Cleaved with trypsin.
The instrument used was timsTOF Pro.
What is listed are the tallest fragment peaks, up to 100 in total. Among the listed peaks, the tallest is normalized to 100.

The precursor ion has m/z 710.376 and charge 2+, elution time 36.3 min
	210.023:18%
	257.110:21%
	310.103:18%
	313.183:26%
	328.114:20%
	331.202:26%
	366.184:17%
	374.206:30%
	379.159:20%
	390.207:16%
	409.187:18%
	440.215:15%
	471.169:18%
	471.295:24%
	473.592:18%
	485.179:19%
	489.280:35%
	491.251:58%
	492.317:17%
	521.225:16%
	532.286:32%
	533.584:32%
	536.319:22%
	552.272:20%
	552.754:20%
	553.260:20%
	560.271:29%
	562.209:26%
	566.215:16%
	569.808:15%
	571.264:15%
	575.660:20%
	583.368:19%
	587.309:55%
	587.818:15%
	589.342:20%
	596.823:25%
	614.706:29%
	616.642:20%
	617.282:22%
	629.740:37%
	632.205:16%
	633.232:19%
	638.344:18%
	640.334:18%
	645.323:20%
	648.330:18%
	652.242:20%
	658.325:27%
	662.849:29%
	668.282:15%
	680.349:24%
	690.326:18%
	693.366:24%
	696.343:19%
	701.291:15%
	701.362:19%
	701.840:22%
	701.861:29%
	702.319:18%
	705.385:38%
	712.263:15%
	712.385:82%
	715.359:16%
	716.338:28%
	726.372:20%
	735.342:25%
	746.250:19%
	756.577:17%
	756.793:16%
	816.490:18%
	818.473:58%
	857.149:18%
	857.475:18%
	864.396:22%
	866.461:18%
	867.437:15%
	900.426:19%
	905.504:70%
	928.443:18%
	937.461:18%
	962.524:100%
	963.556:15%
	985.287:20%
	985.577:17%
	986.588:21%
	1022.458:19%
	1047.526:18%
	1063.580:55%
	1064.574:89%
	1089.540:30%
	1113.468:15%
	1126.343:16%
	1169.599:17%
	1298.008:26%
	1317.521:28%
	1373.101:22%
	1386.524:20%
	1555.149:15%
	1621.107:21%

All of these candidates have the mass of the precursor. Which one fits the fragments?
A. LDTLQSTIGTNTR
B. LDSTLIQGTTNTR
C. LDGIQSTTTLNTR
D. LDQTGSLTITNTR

Choice D, LDQTGSLTITNTR. Number of matched b and y ions: 2 for A, 2 for B, 3 for C and 9 for D.

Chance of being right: 99%
Fragment ions: 390.207 = y_3, 440.215 = b_4-H2O, 491.251 = y_4, 532.286 = y_10++, 587.309 = y_5-NH3, 645.323 = y_12-NH3++, 701.362 = precursor-H2O++, 701.861 = precursor-NH3++, 705.385 = y_6, 715.359 = b_7, 818.473 = y_7, 905.504 = y_8, 962.524 = y_9, 1063.580 = y_10